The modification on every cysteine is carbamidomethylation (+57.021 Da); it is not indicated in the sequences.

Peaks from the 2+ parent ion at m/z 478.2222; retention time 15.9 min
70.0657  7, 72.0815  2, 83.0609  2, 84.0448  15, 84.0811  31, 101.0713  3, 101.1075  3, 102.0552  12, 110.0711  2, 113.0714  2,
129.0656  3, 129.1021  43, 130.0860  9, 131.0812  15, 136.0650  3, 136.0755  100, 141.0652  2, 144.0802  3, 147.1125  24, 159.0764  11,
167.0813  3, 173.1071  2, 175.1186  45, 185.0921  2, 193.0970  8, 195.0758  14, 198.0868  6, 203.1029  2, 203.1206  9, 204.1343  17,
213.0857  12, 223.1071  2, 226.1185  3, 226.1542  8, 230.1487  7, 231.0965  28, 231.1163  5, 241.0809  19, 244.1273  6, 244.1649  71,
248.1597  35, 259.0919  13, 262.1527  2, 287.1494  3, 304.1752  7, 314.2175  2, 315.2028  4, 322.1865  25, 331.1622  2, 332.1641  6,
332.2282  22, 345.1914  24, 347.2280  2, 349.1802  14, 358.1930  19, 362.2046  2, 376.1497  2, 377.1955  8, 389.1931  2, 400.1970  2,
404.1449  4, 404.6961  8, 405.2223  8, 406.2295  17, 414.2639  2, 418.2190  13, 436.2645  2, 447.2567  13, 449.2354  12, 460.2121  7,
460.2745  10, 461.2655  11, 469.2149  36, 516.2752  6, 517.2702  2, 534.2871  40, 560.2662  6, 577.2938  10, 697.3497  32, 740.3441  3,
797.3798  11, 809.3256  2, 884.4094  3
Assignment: EEYSDKGK
Match probability: 99%
Mods: none
Mass error: +0.4 ppm
Backbone bonds with an ion: 6 of 7
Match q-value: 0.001
Taxon: Mus musculus
Order taken from the database: none
Fragment ions:
147.1125 → y1 +K
204.1343 → y2 +G
332.2282 → y3 +K
447.2567 → y4 +D
534.2871 → y5 +S
697.3497 → y6 +Y
349.1802 → y6++
259.0919 → b2 +EE
809.3256 → b7
129.1021 → y1-H2O
130.0860 → y1-NH3
314.2175 → y3-H2O
315.2028 → y3-NH3
516.2752 → y5-H2O
404.6961 → y7-H2O++
241.0809 → b2-H2O
404.1449 → b3-H2O
102.0552 → a1
231.0965 → a2
469.2149 → prec-H2O++
331.1622 → SDK internal
84.0448 → immonium E-H2O
84.0811 → immonium K-NH3
101.1075 → immonium K
136.0755 → immonium Y

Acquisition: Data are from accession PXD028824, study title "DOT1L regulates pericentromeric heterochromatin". Biological source: Mus musculus. The study asks how the histone methyltransferase DOT1L promotes transcription of pericentromeric major satellite repeats in mouse embryonic stem cells and embryos. A co-immunoprecipitation of HA-tagged DOT1L from embryonic stem cells was analysed by mass spectrometry to identify interacting proteins such as the chromatin remodeler SMARCA5. Sample details: material: embryonic stem cells. The protease here was trypsin. MS used: Q Exactive Plus.